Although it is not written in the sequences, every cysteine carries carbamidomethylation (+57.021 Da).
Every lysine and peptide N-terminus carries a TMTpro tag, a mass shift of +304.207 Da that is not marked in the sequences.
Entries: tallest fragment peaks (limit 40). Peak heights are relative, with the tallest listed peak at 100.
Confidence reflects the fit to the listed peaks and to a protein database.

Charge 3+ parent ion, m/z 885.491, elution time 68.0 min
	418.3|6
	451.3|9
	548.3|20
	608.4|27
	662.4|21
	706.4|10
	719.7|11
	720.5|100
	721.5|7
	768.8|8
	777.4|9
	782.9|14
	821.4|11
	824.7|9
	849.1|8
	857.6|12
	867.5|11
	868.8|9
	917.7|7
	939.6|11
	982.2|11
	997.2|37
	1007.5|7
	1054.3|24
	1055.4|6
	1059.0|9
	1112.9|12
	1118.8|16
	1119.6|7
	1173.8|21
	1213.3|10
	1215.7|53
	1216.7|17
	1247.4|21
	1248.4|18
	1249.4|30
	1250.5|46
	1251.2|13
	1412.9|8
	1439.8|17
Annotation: b1 at 418.3, y1 at 451.3, y2 at 548.3, y8^2+ at 608.4, y3 at 662.4, b7^2+ at 720.5, b8^2+ at 768.8, y4 at 777.4, b5 at 821.4, y9^2+ at 824.7, y10^2+ at 917.7, b11^2+ at 939.6, y11^2+ at 982.2, b12^2+ at 997.2, b6 at 1007.5, b13^2+ at 1054.3, y8 at 1215.7, y8 isotope at 1216.7, b7 at 1439.8
Leading candidate: IGCGEWKPPMIDNPK
Certainty: very high
Alternatives: n/a
Modifications: only the fixed ones
Chemical formula: C101[13C]21H195N23[15N]6O31S2
Intensity explained: 58%
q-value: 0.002
Protein's organism: Homo sapiens
Observed mass: 2653.451 Da
Order taken from the database: G2-G4, P9-I11

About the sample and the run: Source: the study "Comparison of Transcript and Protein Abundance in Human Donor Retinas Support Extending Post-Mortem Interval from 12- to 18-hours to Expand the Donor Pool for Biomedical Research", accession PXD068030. The origin of the sample is Homo sapiens. Sample conditions: material: retina (macular punch inferior to fovea); mixed in multiplex: post-mortem interval 12 h and 18 h, 7 donors; fraction: high pH fraction 32% acetonitrile. For digestion, trypsin was used. Precursors were fragmented using CID; instrument: Orbitrap Eclipse. Fragments were measured at unit resolution, so match them within 0.5 m/z.